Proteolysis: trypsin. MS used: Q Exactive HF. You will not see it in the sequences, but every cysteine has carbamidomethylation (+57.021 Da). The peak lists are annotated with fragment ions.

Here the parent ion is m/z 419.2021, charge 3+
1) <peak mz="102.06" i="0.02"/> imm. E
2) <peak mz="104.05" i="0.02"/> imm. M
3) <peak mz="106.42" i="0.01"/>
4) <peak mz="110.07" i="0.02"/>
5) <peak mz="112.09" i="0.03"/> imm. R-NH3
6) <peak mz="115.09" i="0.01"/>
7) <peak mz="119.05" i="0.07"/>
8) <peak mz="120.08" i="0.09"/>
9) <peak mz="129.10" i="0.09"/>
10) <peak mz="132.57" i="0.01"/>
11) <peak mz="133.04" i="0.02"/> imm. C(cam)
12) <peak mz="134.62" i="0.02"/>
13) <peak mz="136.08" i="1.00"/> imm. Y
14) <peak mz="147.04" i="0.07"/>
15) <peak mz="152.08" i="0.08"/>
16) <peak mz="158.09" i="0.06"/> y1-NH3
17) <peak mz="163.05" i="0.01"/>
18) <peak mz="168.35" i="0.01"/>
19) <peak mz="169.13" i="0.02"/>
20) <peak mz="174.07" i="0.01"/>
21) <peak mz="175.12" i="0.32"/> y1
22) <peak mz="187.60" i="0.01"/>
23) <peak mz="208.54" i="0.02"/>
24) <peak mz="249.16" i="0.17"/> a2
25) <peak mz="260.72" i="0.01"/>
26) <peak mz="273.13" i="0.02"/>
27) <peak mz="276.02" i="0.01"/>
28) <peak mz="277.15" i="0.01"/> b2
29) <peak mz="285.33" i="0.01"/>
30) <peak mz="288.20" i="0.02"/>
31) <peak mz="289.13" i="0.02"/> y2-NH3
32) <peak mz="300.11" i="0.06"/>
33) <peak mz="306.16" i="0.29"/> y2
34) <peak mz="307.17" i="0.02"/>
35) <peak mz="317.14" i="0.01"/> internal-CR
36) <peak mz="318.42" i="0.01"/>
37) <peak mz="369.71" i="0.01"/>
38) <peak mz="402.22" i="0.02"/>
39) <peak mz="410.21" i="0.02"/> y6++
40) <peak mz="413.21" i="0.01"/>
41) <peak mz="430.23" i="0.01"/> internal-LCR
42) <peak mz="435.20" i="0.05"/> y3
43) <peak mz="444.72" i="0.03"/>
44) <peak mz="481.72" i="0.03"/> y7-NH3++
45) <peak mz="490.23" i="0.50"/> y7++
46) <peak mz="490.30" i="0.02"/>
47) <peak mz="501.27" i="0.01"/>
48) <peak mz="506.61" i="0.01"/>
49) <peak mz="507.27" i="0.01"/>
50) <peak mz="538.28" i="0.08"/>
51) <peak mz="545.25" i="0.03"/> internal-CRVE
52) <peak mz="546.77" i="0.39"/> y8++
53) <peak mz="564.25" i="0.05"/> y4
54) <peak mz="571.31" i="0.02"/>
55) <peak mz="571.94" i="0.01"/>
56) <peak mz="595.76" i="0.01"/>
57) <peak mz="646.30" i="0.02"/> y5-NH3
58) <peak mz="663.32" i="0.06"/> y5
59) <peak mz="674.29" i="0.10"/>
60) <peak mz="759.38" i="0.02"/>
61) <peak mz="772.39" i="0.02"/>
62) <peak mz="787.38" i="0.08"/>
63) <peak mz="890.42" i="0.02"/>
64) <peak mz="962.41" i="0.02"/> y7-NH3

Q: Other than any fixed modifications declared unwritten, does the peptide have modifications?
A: Modifications to report: none.

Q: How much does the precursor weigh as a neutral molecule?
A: A neutral mass of 1254.584 Da follows from (m/z − 1.00728) × 3.

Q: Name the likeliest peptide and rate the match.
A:
  YLCRVEEMR (confidence 0.99)

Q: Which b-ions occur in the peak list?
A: b2.

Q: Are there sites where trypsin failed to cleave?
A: 1, located after R4.

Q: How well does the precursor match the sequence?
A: The theoretical value, m/z 419.2022, yields a relative error of -0.4 ppm.

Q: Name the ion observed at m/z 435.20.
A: You are looking at y3 at m/z 435.20, which corresponds to the last 3 residues (EMR), charge 1+.